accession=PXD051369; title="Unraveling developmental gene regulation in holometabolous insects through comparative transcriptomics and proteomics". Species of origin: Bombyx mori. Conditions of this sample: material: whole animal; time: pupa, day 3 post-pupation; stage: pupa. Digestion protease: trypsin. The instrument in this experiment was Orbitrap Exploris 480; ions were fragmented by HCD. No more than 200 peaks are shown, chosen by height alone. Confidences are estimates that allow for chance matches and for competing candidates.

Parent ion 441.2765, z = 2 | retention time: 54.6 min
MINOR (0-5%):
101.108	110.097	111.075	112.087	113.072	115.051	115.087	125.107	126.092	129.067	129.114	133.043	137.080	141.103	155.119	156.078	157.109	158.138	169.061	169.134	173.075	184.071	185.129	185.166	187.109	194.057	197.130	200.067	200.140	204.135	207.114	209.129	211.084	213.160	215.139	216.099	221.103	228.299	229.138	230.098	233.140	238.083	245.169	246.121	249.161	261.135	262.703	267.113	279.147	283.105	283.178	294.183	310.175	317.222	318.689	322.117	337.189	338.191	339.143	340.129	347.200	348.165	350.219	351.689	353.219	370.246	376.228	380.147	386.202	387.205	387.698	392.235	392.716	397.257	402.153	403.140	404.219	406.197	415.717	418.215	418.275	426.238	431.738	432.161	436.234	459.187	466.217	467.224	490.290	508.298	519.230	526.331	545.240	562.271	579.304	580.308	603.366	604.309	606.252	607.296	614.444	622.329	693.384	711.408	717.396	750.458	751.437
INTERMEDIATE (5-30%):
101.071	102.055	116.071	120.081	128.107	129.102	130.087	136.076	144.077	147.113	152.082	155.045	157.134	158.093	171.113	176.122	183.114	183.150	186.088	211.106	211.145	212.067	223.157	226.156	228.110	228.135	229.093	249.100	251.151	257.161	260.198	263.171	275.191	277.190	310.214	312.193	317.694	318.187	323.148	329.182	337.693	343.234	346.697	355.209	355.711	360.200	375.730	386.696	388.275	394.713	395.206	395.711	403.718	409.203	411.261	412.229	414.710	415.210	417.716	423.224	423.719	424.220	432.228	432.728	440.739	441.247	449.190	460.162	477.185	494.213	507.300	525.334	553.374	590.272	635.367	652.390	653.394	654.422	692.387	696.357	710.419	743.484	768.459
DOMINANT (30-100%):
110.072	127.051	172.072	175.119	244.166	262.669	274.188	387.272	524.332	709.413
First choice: LNTPIVPK
Match probability: 90%
Modifications: none; Chemical formula: C41H72N10O11; Monoisotopic mass: 880.5382 Da; Precursor error: +0.3 ppm; Explained intensity: 13%; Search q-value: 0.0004; Protein's organism: Bombyx mori
Peak labels:
101.108	imm. K
129.102	y1-H2O
130.087	y1-NH3
147.113	y1
200.140	a2
211.106	b2-NH3
226.156	y2-H2O
228.135	b2
229.138	b2 iso1
244.166	y2
245.169	y2 iso1
277.190	y5++
329.182	b3
343.234	y3
375.730	y7-H2O++
376.228	y7-H2O++ iso1
409.203	b4-NH3
426.238	b4
553.374	y5
654.422	y6
750.458	y7-H2O
751.437	y7-NH3
768.459	y7